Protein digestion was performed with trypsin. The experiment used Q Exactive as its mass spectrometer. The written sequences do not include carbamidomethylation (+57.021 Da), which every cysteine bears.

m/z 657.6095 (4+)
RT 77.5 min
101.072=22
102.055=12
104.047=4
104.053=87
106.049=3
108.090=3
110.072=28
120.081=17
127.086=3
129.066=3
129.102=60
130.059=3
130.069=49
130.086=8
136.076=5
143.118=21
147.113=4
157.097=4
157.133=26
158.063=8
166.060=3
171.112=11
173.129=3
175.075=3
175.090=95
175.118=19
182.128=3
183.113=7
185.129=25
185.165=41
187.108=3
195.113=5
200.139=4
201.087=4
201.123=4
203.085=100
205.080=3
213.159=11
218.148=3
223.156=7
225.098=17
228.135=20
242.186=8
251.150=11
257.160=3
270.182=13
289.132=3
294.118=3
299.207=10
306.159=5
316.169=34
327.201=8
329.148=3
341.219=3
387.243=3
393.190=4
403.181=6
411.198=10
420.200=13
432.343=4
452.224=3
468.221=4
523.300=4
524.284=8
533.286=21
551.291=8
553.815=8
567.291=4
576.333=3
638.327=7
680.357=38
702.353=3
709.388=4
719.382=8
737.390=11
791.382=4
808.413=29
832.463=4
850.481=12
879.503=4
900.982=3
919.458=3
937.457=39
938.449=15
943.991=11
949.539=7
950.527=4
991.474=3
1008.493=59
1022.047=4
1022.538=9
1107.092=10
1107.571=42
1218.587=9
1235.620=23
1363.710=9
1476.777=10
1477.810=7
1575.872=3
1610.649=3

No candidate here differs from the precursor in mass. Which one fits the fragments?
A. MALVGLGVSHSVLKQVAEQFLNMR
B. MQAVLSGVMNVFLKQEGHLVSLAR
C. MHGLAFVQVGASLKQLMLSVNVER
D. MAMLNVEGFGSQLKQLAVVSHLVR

Option: A; peptide: MALVGLGVSHSVLKQVAEQFLNMR. A count of matched b and y ions gives 19 for A, 1 for B, 1 for C and 2 for D.

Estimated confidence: confident, 99%
Ions assigned:
101.07  Imm-Q
102.06  Imm-E
104.05  Imm-M
110.07  Imm-H
120.08  Imm-F
129.10  int(VG-CO)
143.12  int(GL-CO)
157.10  int(VG)
157.13  int(AL-CO)
171.11  int(GL)
175.09  a2+
175.12  y1+
185.13  int(AL)
185.17  int(LV-CO)
187.11  int(VS)
200.14  int(QV-CO)
201.09  int(AE)
203.09  b2+
213.16  int(LV)
225.10  int(SH)
228.14  int(QV)
242.19  int(LK)
257.16  int(KQ)
270.18  int(LVG)
289.13  y2-NH3+
306.16  y2+
316.17  b3+
327.20  int(VGLG)
329.15  int(AEQ)
341.22  int(ALVG)
403.18  y3-NH3+
411.20  int(VSHS)
420.20  y3+
533.29  y4+
680.36  y5+
719.38  y19+++
791.38  y6-NH3+
808.41  y6+
919.46  y7-H2O+
937.46  y7+
943.99  y16++
991.47  y8-NH3+
1008.49  y8+
1022.05  y18++
1107.09  y20++
1107.57  y9+
1218.59  y10-NH3+
1235.62  y10+
1363.71  y11+
1476.78  y12+
1575.87  y13+